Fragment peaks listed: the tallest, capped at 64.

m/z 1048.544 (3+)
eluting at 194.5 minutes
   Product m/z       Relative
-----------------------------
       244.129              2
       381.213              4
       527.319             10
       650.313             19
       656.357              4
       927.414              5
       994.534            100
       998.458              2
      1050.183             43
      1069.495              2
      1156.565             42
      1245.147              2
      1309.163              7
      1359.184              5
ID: ALDKVEAQWDPRPSLGVVLAAGGYPGDYAK
Est. probability: 90%
Competing matches: -
Modifications: none; Formula: C143H219N37O43; Calculated mass: 3142.6087 Da; Bonds covered: 8 of 29; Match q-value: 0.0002; From protein: Phosphoribosylamine--glycine ligase (purD, Q88DK2); Residues: 317-346
Peak annotations: 244.129 DK internal, 381.213 y3+, 527.319 b5+, 650.313 y6+, 656.357 b6+, 927.414 y9+, 994.534 y20++, 998.458 y10+, 1069.495 y11+, 1156.565 b10+, 1309.163 y25++

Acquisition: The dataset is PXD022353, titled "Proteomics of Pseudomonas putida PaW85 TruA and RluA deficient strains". Taxonomy: Pseudomonas putida KT2440. Conditions of this sample: strain: PaW85 (KT2440 isogenic); material: whole cells; genotype: wild type; medium: M9 glucose + casamino acids; time: mid-log phase. Digest: trypsin. The instrument was LTQ Orbitrap XL.